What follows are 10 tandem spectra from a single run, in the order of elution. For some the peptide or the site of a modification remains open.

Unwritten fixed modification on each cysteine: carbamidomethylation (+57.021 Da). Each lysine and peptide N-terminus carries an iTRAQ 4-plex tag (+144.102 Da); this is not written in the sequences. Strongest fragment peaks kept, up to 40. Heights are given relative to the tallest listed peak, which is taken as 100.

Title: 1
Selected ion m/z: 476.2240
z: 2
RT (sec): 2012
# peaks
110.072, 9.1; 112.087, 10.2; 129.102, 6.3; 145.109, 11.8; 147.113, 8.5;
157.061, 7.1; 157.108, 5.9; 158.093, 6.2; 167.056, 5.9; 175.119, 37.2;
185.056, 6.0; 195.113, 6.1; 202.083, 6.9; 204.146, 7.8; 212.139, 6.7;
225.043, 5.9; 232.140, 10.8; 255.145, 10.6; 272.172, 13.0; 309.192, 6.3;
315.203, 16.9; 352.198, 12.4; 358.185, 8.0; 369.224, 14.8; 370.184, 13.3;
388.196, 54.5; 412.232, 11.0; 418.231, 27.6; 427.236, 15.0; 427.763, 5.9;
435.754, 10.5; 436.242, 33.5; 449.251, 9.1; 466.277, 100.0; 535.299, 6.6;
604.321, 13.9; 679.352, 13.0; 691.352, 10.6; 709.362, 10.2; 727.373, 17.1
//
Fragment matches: [(175.119, "y1"), (272.172, "y2"), (369.224, "y3"), (466.277, "y4"), (232.140, "b1"), (157.108, "y1-H2O"), (158.093, "y1-NH3"), (255.145, "y2-NH3"), (352.198, "y3-NH3"), (449.251, "y4-NH3"), (535.299, "y5-H3PO4"), (388.196, "b3-H3PO4"), (679.352, "b6-H3PO4"), (204.146, "a1"), (427.236, "prec-H3PO4++"), (195.113, "int PP"), (112.087, "Imm-R-NH3"), (145.109, "intact tag")]
Match: SSS[Phospho]PPPR, 0.95
Explained intensity: 58%

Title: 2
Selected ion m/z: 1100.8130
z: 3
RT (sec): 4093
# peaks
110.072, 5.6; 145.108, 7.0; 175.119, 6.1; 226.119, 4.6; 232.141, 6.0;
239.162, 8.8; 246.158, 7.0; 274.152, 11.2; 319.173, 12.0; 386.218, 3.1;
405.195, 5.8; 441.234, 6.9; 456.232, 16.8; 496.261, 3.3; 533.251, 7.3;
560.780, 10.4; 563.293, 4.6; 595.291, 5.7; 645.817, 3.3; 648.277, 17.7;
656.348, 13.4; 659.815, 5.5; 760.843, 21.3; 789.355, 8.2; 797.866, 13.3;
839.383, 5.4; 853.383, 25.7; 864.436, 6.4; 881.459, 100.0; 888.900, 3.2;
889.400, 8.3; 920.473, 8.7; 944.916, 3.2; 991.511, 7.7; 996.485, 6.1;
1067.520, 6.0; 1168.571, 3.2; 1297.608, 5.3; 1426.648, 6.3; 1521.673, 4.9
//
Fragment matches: [(175.119, "y1"), (232.141, "y2"), (319.173, "y3"), (456.232, "y4"), (656.348, "y6"), (881.459, "y8"), (441.234, "y8++"), (996.485, "y9"), (1067.520, "y10"), (1168.571, "y11"), (1297.608, "y12"), (1426.648, "y13"), (274.152, "b1"), (405.195, "b2"), (533.251, "b3"), (648.277, "b4"), (920.473, "b5"), (991.511, "b6"), (496.261, "b6++"), (560.780, "b7++"), (864.436, "y8-NH3"), (595.291, "b8-H3PO4++"), (659.815, "b9-H3PO4++"), (760.843, "b11-H3PO4++"), (789.355, "b12-H3PO4++"), (853.383, "b13-H3PO4++"), (888.900, "b14-H3PO4++"), (246.158, "a1"), (226.119, "int PQ"), (563.293, "int PQSLH"), (110.072, "Imm-H"), (145.108, "intact tag")]
Match: EMQDKAES[Phospho]ESDGQAEETADPQSLHSGR, 0.95
Explained intensity: 88%

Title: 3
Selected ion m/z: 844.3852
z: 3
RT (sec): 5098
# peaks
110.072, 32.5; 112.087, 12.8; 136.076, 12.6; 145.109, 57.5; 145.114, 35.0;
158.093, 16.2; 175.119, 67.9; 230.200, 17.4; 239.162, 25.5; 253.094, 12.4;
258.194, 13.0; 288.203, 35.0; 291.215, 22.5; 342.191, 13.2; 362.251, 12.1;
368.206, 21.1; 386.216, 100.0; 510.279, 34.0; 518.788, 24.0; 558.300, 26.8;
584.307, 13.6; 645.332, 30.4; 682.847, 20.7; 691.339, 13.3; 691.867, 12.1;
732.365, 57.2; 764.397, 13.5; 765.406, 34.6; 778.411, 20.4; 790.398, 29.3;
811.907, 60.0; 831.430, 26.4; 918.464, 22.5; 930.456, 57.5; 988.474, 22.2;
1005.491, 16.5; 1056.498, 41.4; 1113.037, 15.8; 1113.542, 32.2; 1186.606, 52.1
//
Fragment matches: [(175.119, "y1"), (288.203, "y2"), (258.194, "b1"), (510.279, "b3"), (518.788, "b7++"), (584.307, "b8++"), (158.093, "y1-NH3"), (558.300, "y6-H3PO4"), (645.332, "y7-H3PO4"), (732.365, "y8-H3PO4"), (831.430, "y9-H3PO4"), (918.464, "y10-H3PO4"), (1005.491, "y11-H3PO4"), (230.200, "a1"), (110.072, "Imm-H"), (112.087, "Imm-R-NH3"), (145.109, "intact tag")]
Match: IHDLREQMM[Oxidation]NSSVSSGSGS[Phospho]LR, 0.50; IHDLREQMM[Oxidation]NSSVSSGS[Phospho]GSLR, 0.45

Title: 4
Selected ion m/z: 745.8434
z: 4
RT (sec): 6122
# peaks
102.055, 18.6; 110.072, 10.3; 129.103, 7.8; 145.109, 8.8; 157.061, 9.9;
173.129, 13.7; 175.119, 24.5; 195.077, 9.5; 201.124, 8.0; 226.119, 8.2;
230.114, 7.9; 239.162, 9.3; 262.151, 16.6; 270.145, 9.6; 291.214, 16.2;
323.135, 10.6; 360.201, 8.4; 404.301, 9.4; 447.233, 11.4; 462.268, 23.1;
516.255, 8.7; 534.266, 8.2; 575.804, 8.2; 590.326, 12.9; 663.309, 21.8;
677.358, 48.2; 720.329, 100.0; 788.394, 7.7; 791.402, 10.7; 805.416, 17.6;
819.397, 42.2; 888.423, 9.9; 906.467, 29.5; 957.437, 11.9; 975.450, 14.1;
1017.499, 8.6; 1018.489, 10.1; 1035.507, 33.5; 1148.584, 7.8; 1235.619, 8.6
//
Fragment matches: [(175.119, "y1"), (262.151, "y2"), (462.268, "y4"), (590.326, "y5"), (677.358, "y6"), (805.416, "y7"), (906.467, "y8"), (1035.507, "y9"), (1148.584, "y10"), (1235.619, "y11"), (360.201, "b2"), (447.233, "b3"), (534.266, "b4"), (663.309, "b5"), (720.329, "b6"), (819.397, "b7"), (788.394, "y7-NH3"), (1017.499, "y9-H2O"), (1018.489, "y9-NH3"), (516.255, "b4-H2O"), (888.423, "b8-H2O"), (975.450, "b9-H2O"), (791.402, "a7"), (173.129, "int SL-CO"), (201.124, "int SL"), (230.114, "int TQ"), (102.055, "Imm-E"), (145.109, "intact tag")]
Match: SQSSEGVSSLSSS[Phospho]PSNSLETQSQSLSR, 0.40; SQSSEGVS[Phospho]SLSSSPSNSLETQSQSLSR, 0.15; SQSSEGVSS[Phospho]LSSSPSNSLETQSQSLSR, 0.15; SQSSEGVSSLS[Phospho]SSPSNSLETQSQSLSR, 0.10; another sequence or form, 0.20

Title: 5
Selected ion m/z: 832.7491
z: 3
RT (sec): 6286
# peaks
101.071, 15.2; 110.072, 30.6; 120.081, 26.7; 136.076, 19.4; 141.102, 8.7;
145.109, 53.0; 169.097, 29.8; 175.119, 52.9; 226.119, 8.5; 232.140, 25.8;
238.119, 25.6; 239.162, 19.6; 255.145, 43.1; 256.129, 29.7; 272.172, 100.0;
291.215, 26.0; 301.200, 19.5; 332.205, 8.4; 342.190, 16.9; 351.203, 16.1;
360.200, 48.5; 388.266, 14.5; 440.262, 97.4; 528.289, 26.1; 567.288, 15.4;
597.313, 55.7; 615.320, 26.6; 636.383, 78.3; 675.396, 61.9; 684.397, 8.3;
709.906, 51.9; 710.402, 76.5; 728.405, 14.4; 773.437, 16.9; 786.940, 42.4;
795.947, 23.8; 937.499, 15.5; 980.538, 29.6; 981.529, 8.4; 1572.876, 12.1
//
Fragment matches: [(175.119, "y1"), (272.172, "y2"), (440.262, "y4"), (636.383, "y6"), (232.140, "b1"), (360.200, "b2"), (528.289, "b4"), (615.320, "b5"), (728.405, "b6"), (255.145, "y2-NH3"), (980.538, "y9-H3PO4"), (675.396, "y11-H3PO4++"), (342.190, "b2-H2O"), (597.313, "b5-H2O"), (710.402, "b6-H2O"), (332.205, "a2"), (141.102, "int PA-CO"), (169.097, "int PA"), (226.119, "int QP"), (238.119, "int PAS-H2O"), (256.129, "int PAS"), (101.071, "Imm-Q"), (120.081, "Imm-F"), (145.109, "intact tag")]
Match: SQPASIPGS[Phospho]PKFQS[Phospho]PVPAPR, 0.95
Explained intensity: 74%

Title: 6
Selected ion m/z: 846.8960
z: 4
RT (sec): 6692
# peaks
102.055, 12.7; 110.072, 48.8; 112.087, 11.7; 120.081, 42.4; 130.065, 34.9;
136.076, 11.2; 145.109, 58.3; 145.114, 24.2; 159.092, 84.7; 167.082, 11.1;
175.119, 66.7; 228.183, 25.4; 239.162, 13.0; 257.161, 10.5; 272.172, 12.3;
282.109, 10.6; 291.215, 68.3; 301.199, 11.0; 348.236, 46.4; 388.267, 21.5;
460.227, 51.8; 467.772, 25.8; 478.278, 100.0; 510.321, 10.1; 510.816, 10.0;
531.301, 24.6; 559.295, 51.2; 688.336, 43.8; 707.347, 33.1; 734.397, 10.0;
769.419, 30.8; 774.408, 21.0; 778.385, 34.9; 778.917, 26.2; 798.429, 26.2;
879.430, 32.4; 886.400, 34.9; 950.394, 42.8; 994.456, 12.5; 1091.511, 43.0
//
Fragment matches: [(175.119, "y1"), (478.278, "y4"), (707.347, "y6"), (778.385, "y7"), (879.430, "y8"), (994.456, "y9"), (1091.511, "y10"), (460.227, "b3"), (559.295, "b4"), (688.336, "b5"), (950.394, "b7"), (257.161, "y2-NH3"), (886.400, "b7-CH4SO"), (531.301, "a4"), (102.055, "Imm-E"), (110.072, "Imm-H"), (112.087, "Imm-R-NH3"), (120.081, "Imm-F"), (159.092, "Imm-W"), (145.109, "intact tag")]
Match: SNNVEM[Oxidation]DWVLKHTGPNS[Phospho]PDTANDGFVR, 0.75; SNNVEM[Oxidation]DWVLKHT[Phospho]GPNSPDTANDGFVR, 0.15

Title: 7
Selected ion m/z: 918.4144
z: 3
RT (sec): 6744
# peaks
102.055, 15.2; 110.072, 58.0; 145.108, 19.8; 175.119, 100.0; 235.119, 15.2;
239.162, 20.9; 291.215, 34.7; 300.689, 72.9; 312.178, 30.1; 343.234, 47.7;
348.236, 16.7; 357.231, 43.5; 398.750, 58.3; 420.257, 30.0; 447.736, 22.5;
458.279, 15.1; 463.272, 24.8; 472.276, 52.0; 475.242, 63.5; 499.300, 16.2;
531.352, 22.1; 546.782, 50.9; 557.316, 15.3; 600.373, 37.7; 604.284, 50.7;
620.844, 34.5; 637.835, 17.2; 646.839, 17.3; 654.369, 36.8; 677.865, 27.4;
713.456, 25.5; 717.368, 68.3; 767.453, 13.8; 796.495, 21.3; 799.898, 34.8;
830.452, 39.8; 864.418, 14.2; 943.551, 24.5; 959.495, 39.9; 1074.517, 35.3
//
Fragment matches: [(175.119, "y1"), (312.178, "y2"), (475.242, "y3"), (604.284, "y4"), (717.368, "y5"), (830.452, "y6"), (959.495, "y7"), (1074.517, "y8"), (531.352, "b2"), (600.373, "b3-H3PO4"), (300.689, "b3-H3PO4++"), (713.456, "b4-H3PO4"), (357.231, "b4-H3PO4++"), (447.736, "b5-H2O++"), (943.551, "b6-H3PO4"), (472.276, "b6-H3PO4++"), (102.055, "Imm-E"), (110.072, "Imm-H"), (145.108, "intact tag")]
Match: KNS[Phospho]ITEIS[Phospho]DNEDELLEYHR, 0.95
Explained intensity: 59%

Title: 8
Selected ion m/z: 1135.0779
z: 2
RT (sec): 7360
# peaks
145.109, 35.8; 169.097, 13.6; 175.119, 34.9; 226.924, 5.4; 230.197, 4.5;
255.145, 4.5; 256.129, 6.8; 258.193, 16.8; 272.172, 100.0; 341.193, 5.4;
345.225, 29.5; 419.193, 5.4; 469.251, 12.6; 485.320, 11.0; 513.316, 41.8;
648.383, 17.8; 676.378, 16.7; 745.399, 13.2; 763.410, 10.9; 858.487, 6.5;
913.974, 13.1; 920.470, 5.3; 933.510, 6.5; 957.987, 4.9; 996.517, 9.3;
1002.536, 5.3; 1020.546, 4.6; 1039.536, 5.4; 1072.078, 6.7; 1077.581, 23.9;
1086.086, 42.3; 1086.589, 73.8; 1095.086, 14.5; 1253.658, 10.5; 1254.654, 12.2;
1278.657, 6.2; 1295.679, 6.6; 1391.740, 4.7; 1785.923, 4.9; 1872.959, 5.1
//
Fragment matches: [(175.119, "y1"), (272.172, "y2"), (258.193, "b1"), (345.225, "b2"), (513.316, "b4"), (676.378, "b5"), (763.410, "b6"), (933.510, "b8"), (1020.546, "b9"), (255.145, "y2-NH3"), (341.193, "y3-H3PO4"), (469.251, "y4-H3PO4"), (1295.679, "y13-H3PO4"), (913.974, "y18-H3PO4++"), (745.399, "b6-H2O"), (858.487, "b7-H2O"), (1002.536, "b9-H2O"), (230.197, "a1"), (485.320, "a4"), (648.383, "a5"), (1086.086, "prec-H3PO4++"), (169.097, "int PA"), (256.129, "int SPA"), (419.193, "int SPAY"), (145.109, "intact tag"), (1086.589, "prec-H3PO4++ isotope")]
Match: LSPAYSLGSLTGASPRQS[Phospho]PR, 0.90
Explained intensity: 82%

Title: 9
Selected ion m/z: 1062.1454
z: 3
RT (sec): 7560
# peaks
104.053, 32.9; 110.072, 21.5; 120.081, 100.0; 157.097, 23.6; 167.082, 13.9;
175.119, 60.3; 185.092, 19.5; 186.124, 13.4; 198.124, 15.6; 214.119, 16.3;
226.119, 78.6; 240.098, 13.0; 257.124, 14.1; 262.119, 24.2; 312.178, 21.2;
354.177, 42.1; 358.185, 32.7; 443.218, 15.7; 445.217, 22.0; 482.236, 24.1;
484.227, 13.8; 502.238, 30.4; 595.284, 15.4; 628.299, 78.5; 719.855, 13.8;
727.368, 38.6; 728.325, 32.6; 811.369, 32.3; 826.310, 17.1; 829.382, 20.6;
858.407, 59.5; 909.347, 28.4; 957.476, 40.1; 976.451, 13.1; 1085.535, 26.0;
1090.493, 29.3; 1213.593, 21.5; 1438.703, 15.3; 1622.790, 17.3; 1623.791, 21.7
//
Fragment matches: [(175.119, "y1"), (312.178, "y2"), (443.218, "y3"), (628.299, "y5"), (727.368, "y6"), (858.407, "y7"), (957.476, "y8"), (1085.535, "y9"), (1213.593, "y10"), (1438.703, "y12"), (719.855, "y12++"), (1622.790, "y14"), (826.310, "b7"), (358.185, "b3-H3PO4"), (445.217, "b4-H3PO4"), (502.238, "b5-H3PO4"), (829.382, "b8-H3PO4"), (909.347, "b8-H2O"), (976.451, "b9-H3PO4"), (1090.493, "b10-H3PO4"), (157.097, "int VG"), (167.082, "int PS-H2O"), (185.092, "int PS"), (186.124, "int NV-CO"), (198.124, "int PQ-CO"), (214.119, "int NV"), (226.119, "int PQ"), (257.124, "int QQ"), (262.119, "int FN"), (354.177, "int PQQ"), (482.236, "int PQQQ"), (104.053, "Imm-M"), (110.072, "Imm-H"), (120.081, "Imm-F"), (1623.791, "y14 isotope")]
Match: SGS[Phospho]SGPETFNVGSMPSPQQQVMVGQMHR, 0.55; S[Phospho]GSSGPETFNVGSMPSPQQQVMVGQMHR, 0.25; SGSS[Phospho]GPETFNVGSMPSPQQQVMVGQMHR, 0.20

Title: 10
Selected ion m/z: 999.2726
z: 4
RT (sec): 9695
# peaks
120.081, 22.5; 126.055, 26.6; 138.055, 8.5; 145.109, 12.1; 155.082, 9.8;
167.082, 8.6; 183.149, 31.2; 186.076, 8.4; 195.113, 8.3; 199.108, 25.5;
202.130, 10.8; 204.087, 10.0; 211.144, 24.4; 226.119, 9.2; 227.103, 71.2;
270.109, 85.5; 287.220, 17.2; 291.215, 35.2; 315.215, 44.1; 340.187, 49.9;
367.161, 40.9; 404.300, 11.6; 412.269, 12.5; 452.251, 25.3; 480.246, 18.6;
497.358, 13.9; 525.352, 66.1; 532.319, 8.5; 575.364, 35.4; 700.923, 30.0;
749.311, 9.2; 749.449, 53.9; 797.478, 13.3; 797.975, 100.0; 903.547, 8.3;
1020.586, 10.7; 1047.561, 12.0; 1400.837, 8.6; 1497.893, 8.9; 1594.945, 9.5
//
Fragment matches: [(291.215, "y1"), (404.300, "y2"), (575.364, "y4"), (797.478, "y12++"), (202.130, "b1"), (315.215, "b2"), (412.269, "b3"), (525.352, "b4"), (287.220, "a2"), (497.358, "a4"), (270.109, "int PGD"), (340.187, "int PEL"), (367.161, "int PGDP"), (480.246, "int PGDPL"), (145.109, "intact tag")]
Match: GIPLPT[Phospho]GDTS[Phospho]PEPELLPGDPLPPPKEVINGNIK, 0.60; GIPLPTGDT[Phospho]S[Phospho]PEPELLPGDPLPPPKEVINGNIK, 0.20; GIPLPT[Phospho]GDT[Phospho]SPEPELLPGDPLPPPKEVINGNIK, 0.10

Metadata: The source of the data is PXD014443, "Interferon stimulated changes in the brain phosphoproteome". The sample was taken from Mus musculus. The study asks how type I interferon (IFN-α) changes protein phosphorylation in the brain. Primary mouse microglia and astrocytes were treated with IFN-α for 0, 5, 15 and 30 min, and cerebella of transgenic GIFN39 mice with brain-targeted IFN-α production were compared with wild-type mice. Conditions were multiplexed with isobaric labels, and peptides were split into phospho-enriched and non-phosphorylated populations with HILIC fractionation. Conditions of this sample: material: primary astrocytes; extract: singly phosphorylated peptides; fraction: 2. Proteolysis was carried out with trypsin. Instrument = Q Exactive.